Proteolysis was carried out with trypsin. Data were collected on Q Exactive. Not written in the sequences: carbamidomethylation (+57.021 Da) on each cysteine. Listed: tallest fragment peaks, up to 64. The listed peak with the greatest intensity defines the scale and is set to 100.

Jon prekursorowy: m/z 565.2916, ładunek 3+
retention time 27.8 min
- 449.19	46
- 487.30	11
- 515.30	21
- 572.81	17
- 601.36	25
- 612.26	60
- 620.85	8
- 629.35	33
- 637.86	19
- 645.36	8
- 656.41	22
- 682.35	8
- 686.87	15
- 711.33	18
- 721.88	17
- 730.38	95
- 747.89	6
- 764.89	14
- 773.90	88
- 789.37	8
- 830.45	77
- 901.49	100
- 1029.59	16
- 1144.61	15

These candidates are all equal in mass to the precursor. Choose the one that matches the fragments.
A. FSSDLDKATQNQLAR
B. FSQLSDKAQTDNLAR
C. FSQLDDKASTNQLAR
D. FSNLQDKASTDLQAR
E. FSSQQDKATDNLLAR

Answer: A, FSSDLDKATQNQLAR.

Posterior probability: 99%
Annotated peaks: 487.30 y4, 830.45 y7, 901.49 y8, 1029.59 y9, 515.30 y9(2+), 1144.61 y10, 572.81 y10(2+), 629.35 y11(2+), 686.87 y12(2+), 730.38 y13(2+), 773.90 y14(2+), 620.85 y11-NH3(2+), 721.88 y13-NH3(2+), 764.89 y14-H2O(2+)